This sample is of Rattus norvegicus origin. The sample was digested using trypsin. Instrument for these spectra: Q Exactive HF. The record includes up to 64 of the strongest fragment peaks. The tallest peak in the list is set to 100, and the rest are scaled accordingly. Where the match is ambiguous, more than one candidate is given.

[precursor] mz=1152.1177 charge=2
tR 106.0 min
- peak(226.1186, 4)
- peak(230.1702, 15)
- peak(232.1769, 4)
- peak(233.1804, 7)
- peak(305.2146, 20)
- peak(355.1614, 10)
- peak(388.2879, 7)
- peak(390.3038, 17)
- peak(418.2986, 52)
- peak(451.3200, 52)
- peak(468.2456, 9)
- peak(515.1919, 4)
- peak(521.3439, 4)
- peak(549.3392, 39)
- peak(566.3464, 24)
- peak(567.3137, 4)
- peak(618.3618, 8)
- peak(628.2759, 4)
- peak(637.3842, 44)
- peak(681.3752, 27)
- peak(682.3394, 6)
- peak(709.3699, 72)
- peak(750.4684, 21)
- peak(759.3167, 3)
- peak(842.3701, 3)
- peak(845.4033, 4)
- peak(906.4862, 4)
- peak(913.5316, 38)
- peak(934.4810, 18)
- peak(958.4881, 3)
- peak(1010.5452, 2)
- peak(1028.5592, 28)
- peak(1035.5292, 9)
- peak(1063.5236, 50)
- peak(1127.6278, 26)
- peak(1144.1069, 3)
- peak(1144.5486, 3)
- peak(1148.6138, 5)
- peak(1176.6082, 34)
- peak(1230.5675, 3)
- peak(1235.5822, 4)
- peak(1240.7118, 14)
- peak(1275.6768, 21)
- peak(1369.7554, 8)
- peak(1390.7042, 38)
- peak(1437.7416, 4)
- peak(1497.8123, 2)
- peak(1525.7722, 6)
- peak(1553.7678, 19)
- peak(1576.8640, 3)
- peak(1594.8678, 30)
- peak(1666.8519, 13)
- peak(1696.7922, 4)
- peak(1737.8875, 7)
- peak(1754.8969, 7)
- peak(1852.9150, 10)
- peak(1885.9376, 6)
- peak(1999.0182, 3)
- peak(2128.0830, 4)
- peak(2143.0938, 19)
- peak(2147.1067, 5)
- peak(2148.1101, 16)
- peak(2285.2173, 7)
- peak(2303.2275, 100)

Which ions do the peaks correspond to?
  2303.2275 precursor
  709.3699 b3
  451.3200 y1
  418.2986 b1
  1063.5236 b6
  637.3842 y3
  549.3392 b2
  913.5316 y5
  1390.7042 b9
  1176.6082 b7
  1594.8678 y11
  1028.5592 y6
  681.3752 a3
  1127.6278 y7
  566.3464 y2
  1275.6768 b8
  750.4684 y4
  305.2146 tag ion
  1553.7678 b10
  934.4810 b5
  390.3038 a1
  1240.7118 y8
  1666.8519 b11
  355.1614 int(PQE)
  1852.9150 b13
  1035.5292 a6
  468.2456 int(PQEI)
  1369.7554 y9
  1754.8969 y12
  1737.8875 b12
  1885.9376 y13
  1525.7722 a10
  682.3394 int(PQEIVD)
  1148.6138 a7
  521.3439 a2
  906.4862 a5
  515.1919 int(C[Carbamidomethyl]PQE)
  567.3137 int(PQEIV)
  226.1186 int(PQ)
  1576.8640 y11-H2O
  1497.8123 y10
  1010.5452 y6-H2O

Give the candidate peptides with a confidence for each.
[TMTpro]-LMC[Carbamidomethyl]PQEIVDYIADK[TMTpro], 99%

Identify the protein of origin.
Acyl carrier protein (Ndufab1, A6I8V9), residues 138 to 151.